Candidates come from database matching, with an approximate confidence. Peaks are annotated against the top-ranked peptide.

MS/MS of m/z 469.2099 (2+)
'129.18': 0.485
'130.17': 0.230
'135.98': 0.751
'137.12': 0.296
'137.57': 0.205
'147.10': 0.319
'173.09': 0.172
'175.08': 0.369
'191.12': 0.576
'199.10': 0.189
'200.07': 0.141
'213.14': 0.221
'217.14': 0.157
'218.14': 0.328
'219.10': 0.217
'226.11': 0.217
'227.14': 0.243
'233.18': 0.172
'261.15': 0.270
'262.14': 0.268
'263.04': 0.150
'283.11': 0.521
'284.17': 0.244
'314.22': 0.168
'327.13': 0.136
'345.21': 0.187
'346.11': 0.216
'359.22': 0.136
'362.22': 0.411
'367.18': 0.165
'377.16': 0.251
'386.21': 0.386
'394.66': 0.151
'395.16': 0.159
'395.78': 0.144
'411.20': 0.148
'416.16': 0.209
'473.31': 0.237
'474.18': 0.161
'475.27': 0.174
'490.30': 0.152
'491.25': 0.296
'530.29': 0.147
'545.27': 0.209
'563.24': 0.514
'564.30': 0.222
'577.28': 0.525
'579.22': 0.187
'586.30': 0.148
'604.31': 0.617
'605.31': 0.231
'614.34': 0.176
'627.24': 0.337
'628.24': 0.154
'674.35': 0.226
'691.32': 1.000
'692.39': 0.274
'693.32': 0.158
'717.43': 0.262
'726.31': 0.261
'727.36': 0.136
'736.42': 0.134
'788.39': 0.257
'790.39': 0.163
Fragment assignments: y1-18 at 129.18 | imm(Y) at 135.98 | y1 at 147.10 | y2 at 218.14 | a2 at 283.11 | y5^2 at 314.22 | y5 at 627.24 | y5 isotope at 628.24 | y6 at 790.39
Sequences that fit: {"FYFM[Oxidation]DAK": "95%"}
PTMs: oxidation on M4
Formula: C45H60N8O12S
Theoretical neutral mass: 936.4051 Da
Precursor mass error: +0.1 ppm
Matched intensity: 19%
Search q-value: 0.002
From protein: Uncharacterized protein (Tery_1090, Q116W8)
Location: 241-247
Stretches of unproven order: F3-D5

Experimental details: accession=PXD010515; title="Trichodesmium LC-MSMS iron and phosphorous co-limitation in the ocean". The sample originates from Trichodesmium erythraeum IMS101. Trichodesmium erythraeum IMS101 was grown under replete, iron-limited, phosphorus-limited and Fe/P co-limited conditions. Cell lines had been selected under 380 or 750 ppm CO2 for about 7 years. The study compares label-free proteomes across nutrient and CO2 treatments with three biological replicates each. Conditions of this sample: strain: IMS101. Digested with trypsin. Acquisition instrument: Orbitrap Fusion. The fragment scans are low resolution (about ±0.5 m/z).